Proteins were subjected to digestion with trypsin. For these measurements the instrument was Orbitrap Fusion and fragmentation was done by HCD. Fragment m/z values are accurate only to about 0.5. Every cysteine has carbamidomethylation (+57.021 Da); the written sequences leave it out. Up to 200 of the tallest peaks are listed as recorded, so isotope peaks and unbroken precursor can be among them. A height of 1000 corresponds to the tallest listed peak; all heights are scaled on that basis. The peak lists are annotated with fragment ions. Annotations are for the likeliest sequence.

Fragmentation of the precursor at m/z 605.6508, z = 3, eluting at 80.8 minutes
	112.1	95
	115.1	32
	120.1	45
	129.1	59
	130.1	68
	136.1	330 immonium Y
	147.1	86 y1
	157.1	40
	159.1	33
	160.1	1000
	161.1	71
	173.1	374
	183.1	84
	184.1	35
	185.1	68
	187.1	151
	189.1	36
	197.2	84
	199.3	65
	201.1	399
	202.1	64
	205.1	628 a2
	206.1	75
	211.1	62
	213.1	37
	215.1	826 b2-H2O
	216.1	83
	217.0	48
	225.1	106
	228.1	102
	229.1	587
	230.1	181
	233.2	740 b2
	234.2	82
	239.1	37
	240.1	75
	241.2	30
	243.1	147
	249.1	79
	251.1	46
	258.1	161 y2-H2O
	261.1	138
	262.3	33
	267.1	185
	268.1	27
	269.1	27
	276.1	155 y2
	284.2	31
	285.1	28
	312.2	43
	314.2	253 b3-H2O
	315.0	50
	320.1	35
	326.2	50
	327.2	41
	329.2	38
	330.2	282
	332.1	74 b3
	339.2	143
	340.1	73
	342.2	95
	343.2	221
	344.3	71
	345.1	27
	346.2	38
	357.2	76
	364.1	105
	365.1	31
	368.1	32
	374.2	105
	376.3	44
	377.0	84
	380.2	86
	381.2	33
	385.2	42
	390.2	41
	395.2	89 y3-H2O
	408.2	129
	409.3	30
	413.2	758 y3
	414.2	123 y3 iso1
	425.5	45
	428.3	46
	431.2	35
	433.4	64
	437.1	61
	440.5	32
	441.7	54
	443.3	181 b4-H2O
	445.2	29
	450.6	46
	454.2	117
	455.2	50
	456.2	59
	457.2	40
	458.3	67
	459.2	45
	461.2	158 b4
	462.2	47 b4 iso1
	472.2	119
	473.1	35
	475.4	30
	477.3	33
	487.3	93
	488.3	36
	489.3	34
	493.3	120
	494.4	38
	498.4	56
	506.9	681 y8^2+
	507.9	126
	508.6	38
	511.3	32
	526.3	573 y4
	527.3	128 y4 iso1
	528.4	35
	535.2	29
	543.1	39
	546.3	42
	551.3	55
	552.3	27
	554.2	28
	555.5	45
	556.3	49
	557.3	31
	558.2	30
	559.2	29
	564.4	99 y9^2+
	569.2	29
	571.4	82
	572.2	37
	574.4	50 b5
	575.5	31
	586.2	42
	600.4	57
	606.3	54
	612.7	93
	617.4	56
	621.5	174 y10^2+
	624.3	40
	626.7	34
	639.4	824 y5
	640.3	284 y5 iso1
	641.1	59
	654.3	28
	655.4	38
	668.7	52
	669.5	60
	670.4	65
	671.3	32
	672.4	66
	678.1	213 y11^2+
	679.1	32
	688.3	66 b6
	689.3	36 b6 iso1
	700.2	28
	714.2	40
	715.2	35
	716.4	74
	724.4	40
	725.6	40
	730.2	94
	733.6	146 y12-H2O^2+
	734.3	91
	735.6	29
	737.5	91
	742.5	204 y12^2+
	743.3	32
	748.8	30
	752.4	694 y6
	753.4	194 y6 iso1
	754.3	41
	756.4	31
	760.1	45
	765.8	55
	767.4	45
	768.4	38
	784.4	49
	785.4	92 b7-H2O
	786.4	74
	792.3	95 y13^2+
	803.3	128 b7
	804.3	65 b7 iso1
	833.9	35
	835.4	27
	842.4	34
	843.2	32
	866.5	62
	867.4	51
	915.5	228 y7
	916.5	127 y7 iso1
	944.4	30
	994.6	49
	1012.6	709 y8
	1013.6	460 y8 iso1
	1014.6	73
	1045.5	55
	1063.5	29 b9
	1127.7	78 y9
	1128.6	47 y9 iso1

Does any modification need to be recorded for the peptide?
Modifications to report: none.

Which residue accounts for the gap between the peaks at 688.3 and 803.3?
Here the gap is 115.0, a match for aspartate (D) with its residue mass of 115.0.

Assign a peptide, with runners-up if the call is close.
  MTVELNDPYILIHEK, very high, 99%

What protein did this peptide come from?
Chaperonin GroEL (groL, A0ABU5LUD5, Sphingomonas sanguinis), residues 211 to 225; it is shared, with other genes numbering 1.

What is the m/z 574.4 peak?
Ion b5 is the peak at m/z 574.4: the first 5 residues (MTVEL), charge 1+.

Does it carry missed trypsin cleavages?
None present.